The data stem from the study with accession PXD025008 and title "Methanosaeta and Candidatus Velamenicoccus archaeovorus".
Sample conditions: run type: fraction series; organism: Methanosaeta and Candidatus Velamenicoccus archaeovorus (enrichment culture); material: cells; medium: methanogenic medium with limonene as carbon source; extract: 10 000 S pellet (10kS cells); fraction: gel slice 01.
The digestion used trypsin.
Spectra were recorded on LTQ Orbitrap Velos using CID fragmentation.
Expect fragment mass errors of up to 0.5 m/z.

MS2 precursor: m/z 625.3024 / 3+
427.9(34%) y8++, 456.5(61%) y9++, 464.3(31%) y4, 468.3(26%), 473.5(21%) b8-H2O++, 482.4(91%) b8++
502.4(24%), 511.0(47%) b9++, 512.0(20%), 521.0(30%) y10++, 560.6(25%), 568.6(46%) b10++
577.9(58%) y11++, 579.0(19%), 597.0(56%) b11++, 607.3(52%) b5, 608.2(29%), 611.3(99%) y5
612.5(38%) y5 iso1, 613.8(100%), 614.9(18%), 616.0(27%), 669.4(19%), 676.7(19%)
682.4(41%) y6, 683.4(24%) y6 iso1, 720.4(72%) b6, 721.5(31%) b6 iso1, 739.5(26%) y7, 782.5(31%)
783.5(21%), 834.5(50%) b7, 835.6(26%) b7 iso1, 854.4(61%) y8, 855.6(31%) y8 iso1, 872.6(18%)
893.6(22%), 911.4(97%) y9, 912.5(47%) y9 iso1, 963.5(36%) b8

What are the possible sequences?
KLSYDINEGDGAFYGPK, probability 0.99

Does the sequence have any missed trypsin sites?
The chain stayed uncut after K1, which makes 1.

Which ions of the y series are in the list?
y4, y5, y6, y7, y8, y9, y10 and y11.

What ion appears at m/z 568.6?
Ion: b10++. m/z: 568.6. Corresponds to the first 10 residues (KLSYDINEGD), charge 2+.

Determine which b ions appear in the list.
b5, b6, b7, b8, b9, b10 and b11.